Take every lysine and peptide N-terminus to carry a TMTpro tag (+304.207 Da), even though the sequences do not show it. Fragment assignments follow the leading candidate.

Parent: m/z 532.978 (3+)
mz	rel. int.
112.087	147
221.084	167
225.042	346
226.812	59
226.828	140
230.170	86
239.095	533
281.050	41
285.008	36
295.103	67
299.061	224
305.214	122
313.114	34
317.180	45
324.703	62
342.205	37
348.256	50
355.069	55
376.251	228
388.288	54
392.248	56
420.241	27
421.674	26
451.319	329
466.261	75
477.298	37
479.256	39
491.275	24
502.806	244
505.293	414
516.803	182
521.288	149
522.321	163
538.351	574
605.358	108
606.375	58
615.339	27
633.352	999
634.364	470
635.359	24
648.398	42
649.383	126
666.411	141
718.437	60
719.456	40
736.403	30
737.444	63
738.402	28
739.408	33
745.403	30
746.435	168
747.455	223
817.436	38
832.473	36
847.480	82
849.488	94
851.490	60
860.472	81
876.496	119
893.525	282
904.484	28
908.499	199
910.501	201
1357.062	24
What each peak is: 633.352 (b3), 538.351 (y2), 505.293 (b2), 451.319 (y1), 376.251 (b1), 746.435 (b4), 666.411 (y3), 649.383 (y3-NH3), 305.214 (cleaved tag), 605.358 (a3), 860.472 (b5), 737.444 (y4), 324.703 (y3-H2O^2), 851.490 (y5), 718.437 (a4), 348.256 (a1), 648.398 (y3-H2O), 477.298 (a2), 615.339 (b3-H2O)
Plausible peptides: {"AEQINAQSK": 0.99}
Modified residues: only the fixed ones; Theoretical neutral mass: 1595.9128 Da; Intensity explained: 42%; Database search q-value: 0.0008; Protein match: Uncharacterized protein (Bd2030, Q6MLI0); Position in protein: 86-94; Stretches of unproven order: none

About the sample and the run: The sample was taken from Bdellovibrio bacteriovorus HD100. Sample conditions: strain: HD100 and K-12 MG1655; material: cell pellet; genotype: wild type; medium: Ca/HEPES buffer. Enzymatic digestion was performed using trypsin. Instrument | Orbitrap Fusion Lumos.